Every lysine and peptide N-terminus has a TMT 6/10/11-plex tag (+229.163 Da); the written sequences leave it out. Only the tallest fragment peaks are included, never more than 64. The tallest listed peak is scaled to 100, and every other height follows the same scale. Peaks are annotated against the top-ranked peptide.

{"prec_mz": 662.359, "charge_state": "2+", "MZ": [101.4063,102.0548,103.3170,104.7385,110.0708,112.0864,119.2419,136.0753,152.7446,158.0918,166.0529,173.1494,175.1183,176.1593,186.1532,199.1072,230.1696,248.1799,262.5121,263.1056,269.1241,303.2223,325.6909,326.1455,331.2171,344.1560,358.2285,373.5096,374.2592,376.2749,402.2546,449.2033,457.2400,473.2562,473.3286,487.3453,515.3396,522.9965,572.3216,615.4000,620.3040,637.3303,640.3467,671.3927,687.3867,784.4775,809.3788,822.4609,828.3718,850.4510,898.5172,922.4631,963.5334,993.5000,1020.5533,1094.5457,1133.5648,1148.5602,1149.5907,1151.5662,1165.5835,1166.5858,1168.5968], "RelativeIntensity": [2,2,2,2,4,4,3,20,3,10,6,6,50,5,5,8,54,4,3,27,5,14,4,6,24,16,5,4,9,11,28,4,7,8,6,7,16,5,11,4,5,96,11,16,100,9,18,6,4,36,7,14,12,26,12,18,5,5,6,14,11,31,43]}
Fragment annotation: y1 +R (175.12), y5 (637.33), y7 +GD (809.38), y8 +I (922.46), y9 +A (993.50), b1 +T (331.22), b2 +A (402.25), b3 +I (515.34), b5 +GD (687.39), b6 +Y (850.45), b7 +L (963.53), b8 +G (1020.55), b9 +E (1149.59), y1-NH3 (158.09), y3-NH3 (344.16), y4-NH3 (457.24), y5-NH3 (620.30), a1 (303.22), a2 (374.26), a3 (487.35), a6 (822.46), internal IGDY (449.20), Imm-E (102.05), Imm-R-NH3 (112.09), Imm-Y (136.08), cleaved tag (230.17)
Proposed sequence: TAIGDYLGER
Est. probability: 99%
PTMs: only the fixed ones; Molecular formula: C55[13C]4H95N14[15N]O19; Monoisotopic mass: 1322.7033 Da; Intensity explained: 65%; Bond coverage: 8 of 9

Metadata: The sample was sourced from Canis lupus familiaris. The sample: strain: MDCK-II. The digesting enzyme was trypsin. For these measurements the instrument was Orbitrap Fusion Lumos.